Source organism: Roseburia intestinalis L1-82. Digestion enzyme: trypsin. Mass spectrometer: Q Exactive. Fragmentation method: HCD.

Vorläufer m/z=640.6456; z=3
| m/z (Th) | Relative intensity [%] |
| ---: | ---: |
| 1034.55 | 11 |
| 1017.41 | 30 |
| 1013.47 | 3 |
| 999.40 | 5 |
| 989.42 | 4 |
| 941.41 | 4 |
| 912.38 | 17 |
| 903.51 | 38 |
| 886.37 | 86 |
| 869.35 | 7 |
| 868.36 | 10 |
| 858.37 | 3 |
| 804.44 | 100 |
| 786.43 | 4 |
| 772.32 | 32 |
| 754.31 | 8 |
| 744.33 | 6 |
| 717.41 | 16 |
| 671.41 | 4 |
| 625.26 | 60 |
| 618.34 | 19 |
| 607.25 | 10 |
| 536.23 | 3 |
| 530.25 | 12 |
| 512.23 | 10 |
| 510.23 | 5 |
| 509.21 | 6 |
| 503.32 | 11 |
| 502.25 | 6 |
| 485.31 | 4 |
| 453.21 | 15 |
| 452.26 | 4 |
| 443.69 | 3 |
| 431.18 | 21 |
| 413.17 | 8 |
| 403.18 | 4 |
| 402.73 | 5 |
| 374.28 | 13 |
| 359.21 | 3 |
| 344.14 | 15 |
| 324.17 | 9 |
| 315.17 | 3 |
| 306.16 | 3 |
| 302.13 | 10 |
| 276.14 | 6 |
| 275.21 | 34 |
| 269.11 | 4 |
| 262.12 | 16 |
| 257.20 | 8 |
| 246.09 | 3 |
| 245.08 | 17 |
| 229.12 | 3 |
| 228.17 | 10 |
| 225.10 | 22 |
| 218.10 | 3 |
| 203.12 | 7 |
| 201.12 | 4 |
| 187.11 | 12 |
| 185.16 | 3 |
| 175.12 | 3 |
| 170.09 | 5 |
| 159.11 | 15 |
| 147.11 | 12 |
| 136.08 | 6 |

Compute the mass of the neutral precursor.
From (m/z − 1.00728) × 3 we get 1918.915 Da.

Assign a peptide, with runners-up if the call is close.
- HSVEGDFNMVSVDEVKK: high

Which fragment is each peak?
y7+ (804.44), b8+ (886.37), b6+ (625.26), y8+ (903.51), y2+ (275.21), b7+ (772.32), b9+ (1017.41), b2+ (225.10), internal-SVDE (431.18), y5+ (618.34), internal-DE (245.08), y6+ (717.41), internal-FN (262.12), b4+ (453.21), internal-VDE (344.14), internal-SV-CO (159.11), y3+ (374.28), internal-SV (187.11), y1+ (147.11), y9+ (1034.55), y4+ (503.32), b6-H2O+ (607.25), internal-SVD (302.13), b8-H2O+ (868.36), internal-VK (228.17), b3+ (324.17), y2-H2O+ (257.20), b7-H2O+ (754.31), b8-NH3+ (869.35), a7+ (744.33), b9++ (509.21), b9-H2O+ (999.40), b5+ (510.23), y7++ (402.73), a9+ (989.42), y7-H2O+ (786.43), internal-VE-CO (201.12), y8++ (452.26), y4-H2O+ (485.31), internal-VE (229.12), internal-NM (246.09), a8+ (858.37), b3-H2O+ (306.16), internal-NM-CO (218.10), y6++ (359.21), b8++ (443.69)

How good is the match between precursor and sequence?
theoretical_mz=640.6438; error=+2.9 ppm.

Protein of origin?
2-dehydro-3-deoxygluconokinase (kdgK_1, C7G721), residues 313 to 329.